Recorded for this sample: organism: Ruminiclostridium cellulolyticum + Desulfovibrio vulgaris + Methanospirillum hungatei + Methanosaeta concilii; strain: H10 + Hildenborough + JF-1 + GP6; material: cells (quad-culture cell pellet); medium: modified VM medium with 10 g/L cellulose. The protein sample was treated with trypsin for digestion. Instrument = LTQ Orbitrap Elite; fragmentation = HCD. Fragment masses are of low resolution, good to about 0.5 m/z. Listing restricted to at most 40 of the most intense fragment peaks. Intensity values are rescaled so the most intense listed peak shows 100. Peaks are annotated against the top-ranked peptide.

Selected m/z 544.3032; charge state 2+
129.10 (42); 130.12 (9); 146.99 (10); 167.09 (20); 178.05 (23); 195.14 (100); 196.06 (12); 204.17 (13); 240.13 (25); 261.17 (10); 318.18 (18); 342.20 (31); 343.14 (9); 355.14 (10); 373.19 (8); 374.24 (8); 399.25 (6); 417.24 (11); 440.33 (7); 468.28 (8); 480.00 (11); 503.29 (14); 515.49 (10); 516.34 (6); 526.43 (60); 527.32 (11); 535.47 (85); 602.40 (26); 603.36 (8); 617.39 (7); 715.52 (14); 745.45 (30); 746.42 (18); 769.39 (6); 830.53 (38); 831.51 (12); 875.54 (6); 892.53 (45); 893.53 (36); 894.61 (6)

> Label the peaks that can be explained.
  261.17 y2 +NK
  374.24 y3 +L
  503.29 y4 +E
  602.40 y5 +V
  715.52 y6 +I
  830.53 y7 +D
  480.00 y8++ +K
  373.19 b3 +EKD
  129.10 y1-H2O
  240.13 b2-H2O
  355.14 b3-H2O
  468.28 b4-H2O
  535.47 precursor-H2O++
  603.36 y5 isotope
  831.51 y7 isotope

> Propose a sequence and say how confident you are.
{"EKDIVELNK": 0.99}

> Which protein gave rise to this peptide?
Large ribosomal subunit protein uL29 (rpmC, B8I7Y7, Ruminiclostridium cellulolyticum), residues 8 to 16.